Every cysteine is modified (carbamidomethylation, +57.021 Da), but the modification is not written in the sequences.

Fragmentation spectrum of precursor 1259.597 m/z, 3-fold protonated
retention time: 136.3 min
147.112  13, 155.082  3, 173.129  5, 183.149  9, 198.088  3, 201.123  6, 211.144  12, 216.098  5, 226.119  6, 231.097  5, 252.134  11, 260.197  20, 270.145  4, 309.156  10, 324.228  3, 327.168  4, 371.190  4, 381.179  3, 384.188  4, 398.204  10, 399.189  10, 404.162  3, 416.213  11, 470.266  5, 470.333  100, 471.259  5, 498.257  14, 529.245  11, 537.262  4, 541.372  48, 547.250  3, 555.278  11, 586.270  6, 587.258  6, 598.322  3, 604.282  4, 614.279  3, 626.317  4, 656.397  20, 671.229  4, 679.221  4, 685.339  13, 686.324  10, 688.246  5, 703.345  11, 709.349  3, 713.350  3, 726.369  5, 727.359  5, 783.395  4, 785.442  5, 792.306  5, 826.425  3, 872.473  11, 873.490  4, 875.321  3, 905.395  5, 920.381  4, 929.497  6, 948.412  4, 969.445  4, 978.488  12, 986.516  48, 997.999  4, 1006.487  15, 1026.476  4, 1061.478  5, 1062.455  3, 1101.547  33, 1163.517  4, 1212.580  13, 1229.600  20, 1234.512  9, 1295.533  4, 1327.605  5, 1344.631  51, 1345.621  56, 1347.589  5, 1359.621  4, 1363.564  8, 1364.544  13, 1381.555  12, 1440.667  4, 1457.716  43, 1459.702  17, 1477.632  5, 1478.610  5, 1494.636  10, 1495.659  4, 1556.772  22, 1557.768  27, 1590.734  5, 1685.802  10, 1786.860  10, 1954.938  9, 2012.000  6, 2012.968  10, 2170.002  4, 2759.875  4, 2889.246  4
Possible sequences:
1. SLNTMGVGDEDDFILSAGPATEVIDQDGGSEDAPIIK, probability 99%
Cleavages seen: 25 of 36; Organism: Bdellovibrio bacteriovorus; Order not shown by the fragments: S1-L2, N3-T4, G8-F13, L15-A17, P19-A20, P34-I35
Identified fragments: y1 (147.112), y2 (260.197), y4 (470.333), y5 (541.372), y6 (656.397), y7 (785.442), y8 (872.473), y9 (929.497), y10 (986.516), y11 (1101.547), y12 (1229.600), y13 (1344.631), y14 (1457.716), y15 (1556.772), y16 (1685.802), y17 (1786.860), y19 (1954.938), y20 (2012.000), y20++ (1006.487), b2 (201.123), b4 (416.213), b5 (547.250), b6 (604.282), b7 (703.345), b13 (1381.555), b14 (1494.636), y12-NH3 (1212.580), y13-NH3 (1327.605), y14-NH3 (1440.667), y20-NH3++ (997.999), b4-H2O (398.204), b4-NH3 (399.189), b5-H2O (529.245), b6-H2O (586.270), b6-NH3 (587.258), b7-H2O (685.339), b7-NH3 (686.324), b13-H2O (1363.564), b13-NH3 (1364.544), b14-NH3 (1477.632), a2 (173.129), GP internal (155.082), PI-CO internal (183.149), NT-H2O internal (198.088), PI internal (211.144), NT internal (216.098), AGP internal (226.119), TE internal (231.097), PAT-H2O internal (252.134), PAT internal (270.145), PII internal (324.228), GPAT internal (327.168), NTMG internal (404.162), PATEV internal (498.257), y15 iso1 (1557.768)

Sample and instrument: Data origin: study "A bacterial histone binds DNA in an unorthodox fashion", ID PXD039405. Experimental condition: organism: Bdellovibrio bacteriovorus; material: cells; extract: whole cell extract; method: Q Exactive, HCD, 120 min gradient. Peptides were produced with trypsin as the protease. Which fragmentation method? HCD.